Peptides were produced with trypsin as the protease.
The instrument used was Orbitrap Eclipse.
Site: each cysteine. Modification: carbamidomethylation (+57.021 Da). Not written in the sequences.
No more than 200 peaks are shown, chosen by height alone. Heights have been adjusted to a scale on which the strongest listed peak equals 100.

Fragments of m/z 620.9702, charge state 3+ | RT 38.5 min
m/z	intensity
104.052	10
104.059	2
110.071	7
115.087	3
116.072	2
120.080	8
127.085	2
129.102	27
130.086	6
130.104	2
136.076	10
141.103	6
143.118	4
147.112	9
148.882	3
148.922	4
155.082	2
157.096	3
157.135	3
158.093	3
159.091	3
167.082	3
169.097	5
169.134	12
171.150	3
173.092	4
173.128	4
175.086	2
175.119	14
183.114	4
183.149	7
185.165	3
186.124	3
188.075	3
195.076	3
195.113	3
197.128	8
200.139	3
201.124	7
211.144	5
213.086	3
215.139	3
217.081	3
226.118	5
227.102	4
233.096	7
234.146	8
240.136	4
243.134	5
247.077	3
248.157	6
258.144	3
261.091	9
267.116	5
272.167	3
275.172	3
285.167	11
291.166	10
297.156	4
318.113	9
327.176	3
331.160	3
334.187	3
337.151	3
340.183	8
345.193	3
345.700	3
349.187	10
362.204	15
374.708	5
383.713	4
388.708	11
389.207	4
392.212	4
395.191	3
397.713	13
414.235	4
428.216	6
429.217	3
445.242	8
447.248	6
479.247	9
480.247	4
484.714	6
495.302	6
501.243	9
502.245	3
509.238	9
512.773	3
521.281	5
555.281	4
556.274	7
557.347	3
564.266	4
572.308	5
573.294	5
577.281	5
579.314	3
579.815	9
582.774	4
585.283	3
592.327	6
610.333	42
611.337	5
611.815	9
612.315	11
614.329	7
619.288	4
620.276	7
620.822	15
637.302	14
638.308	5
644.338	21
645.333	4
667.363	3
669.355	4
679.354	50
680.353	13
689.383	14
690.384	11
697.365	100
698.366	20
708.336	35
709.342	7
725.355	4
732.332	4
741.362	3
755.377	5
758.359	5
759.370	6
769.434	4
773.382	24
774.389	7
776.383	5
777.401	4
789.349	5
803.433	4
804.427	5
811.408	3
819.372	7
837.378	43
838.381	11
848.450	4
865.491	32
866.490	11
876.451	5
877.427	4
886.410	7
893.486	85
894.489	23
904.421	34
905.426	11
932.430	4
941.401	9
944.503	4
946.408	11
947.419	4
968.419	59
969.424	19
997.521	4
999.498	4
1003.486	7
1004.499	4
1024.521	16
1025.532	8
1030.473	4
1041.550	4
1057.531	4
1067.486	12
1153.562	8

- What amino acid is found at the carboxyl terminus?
  K (lysine).

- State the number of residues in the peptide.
  17 residues long.

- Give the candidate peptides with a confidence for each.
  RQPLDSPVMEAQM(ox)AGSK
Posterior probability: 0.99

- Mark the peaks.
  imm(M) = 104.05, y1-18 = 129.10, y1-17 = 130.09, y1-18 M+1 = 130.10, y1 = 147.11, internal PV-28 = 169.13, y4-17^2+ = 173.09, internal PL-28 = 183.15, internal PV = 197.13, internal PL = 211.14, internal QP = 226.12, internal ME-28 = 233.10, y2 = 234.15, b4^2+ = 248.16, internal ME = 261.09, b2 = 285.17, y3 = 291.17, b5-17^2+ = 297.16, b6-18^2+ = 340.18, b6^2+ = 349.19, y4 = 362.20, b7-18^2+ = 388.71, b7-18^2+ M+1 = 389.21, b7^2+ = 397.71, y5-64 = 445.24, b8^2+ = 447.25, y9^2+ = 484.71, b4 = 495.30, y5 = 509.24, b9^2+ = 512.77, b10^2+ = 577.28, y11^2+ = 582.77, b5-18 = 592.33, b5 = 610.33, b5 M+1 = 611.34, y6-18 = 619.29, y6 = 637.30, y6 M+1 = 638.31, y7-64 = 644.34, b6-18 = 679.35, b6-18 M+1 = 680.35, b6 = 697.37, b6 M+1 = 698.37, y7 = 708.34, y7 M+1 = 709.34, y8-64 = 773.38, y8-64 M+1 = 774.39, b7-17 = 777.40, y8-18 = 819.37, y8 = 837.38, y8 M+1 = 838.38, a8 = 865.49, a8 M+1 = 866.49, b8-17 = 876.45, b8 = 893.49, b8 M+1 = 894.49, y9-64 = 904.42, y9-64 M+1 = 905.43, y9 = 968.42, y9 M+1 = 969.42, y10-64 = 1003.49, b9 = 1024.52, b9 M+1 = 1025.53, y10 = 1067.49, b10 = 1153.56

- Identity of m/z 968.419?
  The signal at m/z 968.419 is annotated y9: the last 9 residues (MEAQMAGSK), charge 1+.

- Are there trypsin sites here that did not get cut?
  Count: 1. Location: after R1.